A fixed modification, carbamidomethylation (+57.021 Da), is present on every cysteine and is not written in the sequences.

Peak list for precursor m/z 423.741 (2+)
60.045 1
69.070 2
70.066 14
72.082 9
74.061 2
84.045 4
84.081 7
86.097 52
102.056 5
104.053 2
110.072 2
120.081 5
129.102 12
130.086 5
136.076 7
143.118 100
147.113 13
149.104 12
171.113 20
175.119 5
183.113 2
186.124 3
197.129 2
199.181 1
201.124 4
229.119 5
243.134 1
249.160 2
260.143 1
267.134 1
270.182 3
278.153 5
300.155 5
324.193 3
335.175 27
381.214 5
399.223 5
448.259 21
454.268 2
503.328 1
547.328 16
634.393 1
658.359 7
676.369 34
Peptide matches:
* GIEVIGMK [99%]
PTMs: none | Formula: C37H67N9O11S | Backbone bonds with an ion: 6 of 7 | Protein match: Alpha-mannosidase (A0A3Q0KLW3) | Protein's organism: Schistosoma mansoni | Observed mass: 845.467 Da
Fragment assignments:
147.113 y1
278.153 y2
335.175 y3
448.259 y4
547.328 y5
676.369 y6
171.113 b2
300.155 b3
399.223 b4
129.102 y1-H2O
130.086 y1-NH3
260.143 y2-H2O
658.359 y6-H2O
381.214 b4-H2O
143.118 a2
201.124 internal-EV-CO
229.119 internal-EV
243.134 internal-IE
270.182 internal-VIG
72.082 imm(V)
84.045 imm(E-H2O)
84.081 imm(K-NH3)
86.097 imm(L/I)
102.056 imm(E)
104.053 imm(M)

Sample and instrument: The sample material stems from Schistosoma mansoni. Sample conditions: material: esophageal fragment; time: adult, 45 days after mouse infection. Protease: trypsin.